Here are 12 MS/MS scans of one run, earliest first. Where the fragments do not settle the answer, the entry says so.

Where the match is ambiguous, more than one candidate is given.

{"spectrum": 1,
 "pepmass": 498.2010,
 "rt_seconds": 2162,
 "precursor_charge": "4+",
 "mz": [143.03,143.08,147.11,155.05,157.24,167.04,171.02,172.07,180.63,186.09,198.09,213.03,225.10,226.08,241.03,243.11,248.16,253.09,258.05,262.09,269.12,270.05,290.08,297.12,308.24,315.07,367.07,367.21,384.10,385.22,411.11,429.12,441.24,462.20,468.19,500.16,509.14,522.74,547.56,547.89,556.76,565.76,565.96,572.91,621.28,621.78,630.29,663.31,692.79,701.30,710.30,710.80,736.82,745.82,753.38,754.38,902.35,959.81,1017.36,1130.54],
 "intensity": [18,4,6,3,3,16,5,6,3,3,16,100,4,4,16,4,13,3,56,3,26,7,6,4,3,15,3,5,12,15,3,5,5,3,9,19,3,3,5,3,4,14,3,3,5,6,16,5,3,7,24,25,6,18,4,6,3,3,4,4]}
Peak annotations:
y1	147.11
y2	248.16
y3	385.22
y5	663.31
y9(2+)	565.76
y10(2+)	630.29
y11(2+)	710.30
y12(2+)	745.82
b2	258.05
b3	315.07
b4	429.12
b5	500.16
y3-18	367.21
y9-18(2+)	556.76
y10-18(2+)	621.28
y10-17(2+)	621.78
y11-18(2+)	701.30
y12-18(2+)	736.82
b2-17	241.03
b4-18	411.11
internal AA	143.08
internal N(-nh3)G	155.05
internal GN	172.07
internal NA	186.09
internal SH	225.10
internal GNA	243.11
internal C(cam)E-28	262.09
internal C(cam)E	290.08
y11(2+) M+1	710.80
Candidates, best first: {"C(cam)N(-nh3)GNAAC(cam)ESHDKYDHTK": "75%"}

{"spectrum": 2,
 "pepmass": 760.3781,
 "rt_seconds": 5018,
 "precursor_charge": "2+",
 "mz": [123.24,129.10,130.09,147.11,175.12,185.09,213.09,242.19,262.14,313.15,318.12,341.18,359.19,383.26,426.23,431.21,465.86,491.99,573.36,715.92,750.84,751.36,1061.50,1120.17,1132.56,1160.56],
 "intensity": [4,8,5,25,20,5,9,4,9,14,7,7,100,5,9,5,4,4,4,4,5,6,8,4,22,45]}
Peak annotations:
y1	147.11
y2	262.14
y3	359.19
b9	1061.50
b10	1160.56
y1-18	129.10
y1-17	130.09
y3-18	341.18
a10	1132.56
internal PD-28	185.09
internal PD	213.09
Candidates, best first: {"LTREENNFGVPDK as its M+1 isotope": "85%"}
Mods: none | Elemental formula: C65H103N19O23

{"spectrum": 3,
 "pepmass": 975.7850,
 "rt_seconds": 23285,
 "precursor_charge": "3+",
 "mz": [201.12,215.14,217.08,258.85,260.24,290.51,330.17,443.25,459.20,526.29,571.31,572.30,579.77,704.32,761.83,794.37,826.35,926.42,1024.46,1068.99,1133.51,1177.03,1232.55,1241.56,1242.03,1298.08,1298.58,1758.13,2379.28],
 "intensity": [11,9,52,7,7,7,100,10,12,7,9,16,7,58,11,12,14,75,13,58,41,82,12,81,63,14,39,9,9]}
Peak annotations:
y11(2+)	704.32
y12(2+)	761.83
y13(2+)	826.35
y15(2+)	926.42
y17(2+)	1068.99
y18(2+)	1133.51
y19(2+)	1177.03
y20(2+)	1241.56
y21(2+)	1298.08
b2	217.08
b3	330.17
b4	443.25
y20-18(2+)	1232.55
internal SL	201.12
y21(2+) M+1	1298.58
Candidates, best first: {"TDLLESEWVSLEDC(cam)C(cam)TNRDELLAR as its M+1 isotope": "90%"}
Mods: carbamidomethylation on C14 and carbamidomethylation on C15 | Elemental formula: C121H194N34O46S2

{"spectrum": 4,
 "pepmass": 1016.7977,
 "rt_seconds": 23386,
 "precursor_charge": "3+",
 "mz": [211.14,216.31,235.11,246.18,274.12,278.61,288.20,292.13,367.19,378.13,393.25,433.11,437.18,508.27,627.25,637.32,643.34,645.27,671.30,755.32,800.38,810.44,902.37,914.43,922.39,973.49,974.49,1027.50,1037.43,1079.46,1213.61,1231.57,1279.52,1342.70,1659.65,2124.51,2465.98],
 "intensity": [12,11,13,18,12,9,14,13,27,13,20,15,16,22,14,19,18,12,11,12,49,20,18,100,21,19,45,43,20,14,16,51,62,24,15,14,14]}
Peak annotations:
y2	246.18
y3	393.25
y4	508.27
y5	637.32
y6	800.38
y7	914.43
y8	1027.50
y10	1231.57
b6	645.27
b8	902.37
Candidates, best first: {"LSDDDVEQLLSGVDDSQGM(ox)INYEDFVK as its M+1 isotope": "90%"}
Mods: oxidation on M19 | Elemental formula: C129H199N31O52S

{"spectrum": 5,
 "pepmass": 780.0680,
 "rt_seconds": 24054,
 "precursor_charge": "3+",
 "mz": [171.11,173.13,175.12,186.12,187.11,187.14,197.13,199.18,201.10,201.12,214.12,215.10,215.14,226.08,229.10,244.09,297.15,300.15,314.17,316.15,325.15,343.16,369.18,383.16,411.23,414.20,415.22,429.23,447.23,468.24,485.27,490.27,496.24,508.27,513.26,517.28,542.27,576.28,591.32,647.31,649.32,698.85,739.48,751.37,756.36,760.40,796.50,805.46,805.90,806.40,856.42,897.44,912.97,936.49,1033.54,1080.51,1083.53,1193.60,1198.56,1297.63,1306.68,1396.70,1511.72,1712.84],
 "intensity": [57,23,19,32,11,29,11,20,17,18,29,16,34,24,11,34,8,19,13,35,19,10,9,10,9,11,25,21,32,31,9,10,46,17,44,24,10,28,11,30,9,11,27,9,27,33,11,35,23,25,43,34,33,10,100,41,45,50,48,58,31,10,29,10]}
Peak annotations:
y4	447.23
y5	576.28
y6	647.31
y7	760.40
y9	1083.53
y9(2+)	542.27
y10	1198.56
y11	1297.63
y11(2+)	649.32
y12	1396.70
y12(2+)	698.85
y13	1511.72
y13(2+)	756.36
y14(2+)	805.90
y15(2+)	856.42
y16(2+)	912.97
b2	171.11
b3	300.15
b4	414.20
b5	513.26
b5-17	496.24
a5	485.27
internal EGG-18	226.08
internal EGG	244.09
internal VDV	314.17
internal TVD	316.15
internal ENV-18	325.15
internal ENV	343.16
internal TVDV	415.22
internal ITVD	429.23
y14(2+) M+1	806.40
Candidates, best first: {"GLENVITVDVVDWHLAEGGWK as its M+1 isotope": "99%"}
Mods: none | Elemental formula: C107H161N27O32

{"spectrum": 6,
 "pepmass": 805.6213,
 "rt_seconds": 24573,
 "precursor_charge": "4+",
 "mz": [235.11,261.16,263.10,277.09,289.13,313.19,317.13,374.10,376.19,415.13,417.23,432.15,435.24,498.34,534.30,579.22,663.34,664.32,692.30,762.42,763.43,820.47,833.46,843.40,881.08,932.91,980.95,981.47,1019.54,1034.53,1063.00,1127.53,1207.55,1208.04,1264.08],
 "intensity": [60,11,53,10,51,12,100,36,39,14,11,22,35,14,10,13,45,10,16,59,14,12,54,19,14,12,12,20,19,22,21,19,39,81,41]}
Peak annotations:
y3	435.24
y4	534.30
y5	663.34
y6	762.42
y7	833.46
y7(2+)	417.23
y8	1019.54
y14(2+)	843.40
y16(2+)	981.47
y17(2+)	1063.00
y18(2+)	1127.53
y19(2+)	1207.55
y20(2+)	1264.08
b3	317.13
b4	432.15
b5	579.22
b6	692.30
a3	289.13
internal DF-28	235.11
internal FL	261.16
internal DF	263.10
internal DFL	376.19
y19(2+) M+1	1208.04
Candidates, best first: {"C(cam)GVDFLIC(cam)EYFEHVEEATWAVEVC(cam)KK as its M+1 isotope": "99%"}
Mods: carbamidomethylation on C1, carbamidomethylation on C8 and carbamidomethylation on C24 | Elemental formula: C144H212N34O44S3

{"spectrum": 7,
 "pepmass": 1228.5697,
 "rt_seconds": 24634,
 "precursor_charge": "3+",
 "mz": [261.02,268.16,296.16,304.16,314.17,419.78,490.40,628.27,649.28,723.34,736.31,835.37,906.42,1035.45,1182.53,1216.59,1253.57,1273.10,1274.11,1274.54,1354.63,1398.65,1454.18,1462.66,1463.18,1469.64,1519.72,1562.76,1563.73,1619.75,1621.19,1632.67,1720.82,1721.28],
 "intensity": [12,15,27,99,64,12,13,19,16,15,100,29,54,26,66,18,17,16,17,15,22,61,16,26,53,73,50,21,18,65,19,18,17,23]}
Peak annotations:
y2	304.16
y5	649.28
y6	736.31
y7	835.37
y8	906.42
y9	1035.45
y10	1182.53
y11	1253.57
y13	1469.64
y14	1632.67
y22(2+)	1273.10
y23(2+)	1354.63
y25(2+)	1462.66
y27(2+)	1562.76
y28(2+)	1619.75
y30(2+)	1720.82
b3	314.17
y25-17(2+)	1454.18
b3-18	296.16
b6-18	628.27
Candidates, best first: {"EIAMNSLESYIVDTQDKLYSEAFEAVSTEDER as its M+1 isotope": "99%"}
Mods: none | Elemental formula: C158H244N38O61S

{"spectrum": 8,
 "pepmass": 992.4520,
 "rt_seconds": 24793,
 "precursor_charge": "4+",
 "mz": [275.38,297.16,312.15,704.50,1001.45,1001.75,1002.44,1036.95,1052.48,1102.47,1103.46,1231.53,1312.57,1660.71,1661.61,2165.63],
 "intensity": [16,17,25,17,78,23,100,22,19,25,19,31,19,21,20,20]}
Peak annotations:
y13	1660.71
y16(2+)	1001.45
y17(2+)	1036.95
y18(2+)	1102.47
y22(2+)	1312.57
b3-18	312.15
Candidates, best first: {"VTEVTAGENVINNYGEAMAPIMDC(cam)MMQLYEDAEKK as its M+2 isotope": "55%"}

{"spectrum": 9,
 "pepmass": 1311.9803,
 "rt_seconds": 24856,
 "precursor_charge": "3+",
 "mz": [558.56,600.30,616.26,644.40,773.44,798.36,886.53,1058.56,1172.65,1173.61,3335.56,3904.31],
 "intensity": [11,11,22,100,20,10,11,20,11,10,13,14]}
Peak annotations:
y6	644.40
y7	773.44
y8	886.53
y10	1058.56
b8-18	798.36
Candidates, best first: {"IGSNLEDSLPMLEELILTC(cam)NNM(ox)QELGDIEPLSTVK as its M+2 isotope": "30%", "IGSNLEDSLPM(ox)LEELILTC(cam)NNMQELGDIEPLSTVK as its M+2 isotope": "30%"}
The site of the modification is ambiguous.

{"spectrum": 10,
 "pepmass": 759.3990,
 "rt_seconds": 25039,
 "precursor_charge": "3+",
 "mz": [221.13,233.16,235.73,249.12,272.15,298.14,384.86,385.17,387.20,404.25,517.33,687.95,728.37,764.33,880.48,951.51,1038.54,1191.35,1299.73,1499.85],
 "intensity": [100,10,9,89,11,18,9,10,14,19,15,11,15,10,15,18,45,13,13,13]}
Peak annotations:
y4	404.25
y5	517.33
y8	880.48
y9	951.51
y10	1038.54
b2	249.12
b7-18	728.37
a2	221.13
internal PAE	298.14
internal PAES	385.17
Candidates, best first: {"TFLPAESMVFLSADTFLGSIK as its M+2 isotope": "90%"}
Mods: none | Elemental formula: C106H164N22O31S

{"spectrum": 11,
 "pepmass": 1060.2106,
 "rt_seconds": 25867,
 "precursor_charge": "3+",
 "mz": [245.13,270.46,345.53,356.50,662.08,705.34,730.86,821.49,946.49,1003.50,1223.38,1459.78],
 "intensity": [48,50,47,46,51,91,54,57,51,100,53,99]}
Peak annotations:
y6	705.34
y8	946.49
y9	1003.50
y13	1459.78
internal PF	245.13
Candidates, best first: {"MGAEAVLSLLESTVDTTPFVIGLQGNDMIR as its M+1 isotope": "60%"}

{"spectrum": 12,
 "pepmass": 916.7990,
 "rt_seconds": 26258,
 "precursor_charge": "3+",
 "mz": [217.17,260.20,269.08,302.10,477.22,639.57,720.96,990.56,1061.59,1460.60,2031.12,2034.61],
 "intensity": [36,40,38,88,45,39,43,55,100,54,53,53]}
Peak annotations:
y2	260.20
y9	990.56
y10	1061.59
b3	302.10
Candidates, best first: {"ADDINGQIEWAMDLLAVNFGAEILK as its M+2 isotope": "50%", "ADDIN(deam)GQIEWAMDLLAVNFGAEILK as its M+1 isotope": "5%"}
Either deamidation, or the instrument picked a heavier isotope.

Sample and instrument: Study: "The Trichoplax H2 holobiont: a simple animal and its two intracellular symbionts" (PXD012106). Biological source: Trichoplax sp. H2. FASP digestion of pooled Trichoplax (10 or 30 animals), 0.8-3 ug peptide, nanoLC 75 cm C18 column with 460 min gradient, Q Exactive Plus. Conditions of this sample: material: whole animals. Protein cleavage by trypsin. Peptide fragmentation: HCD.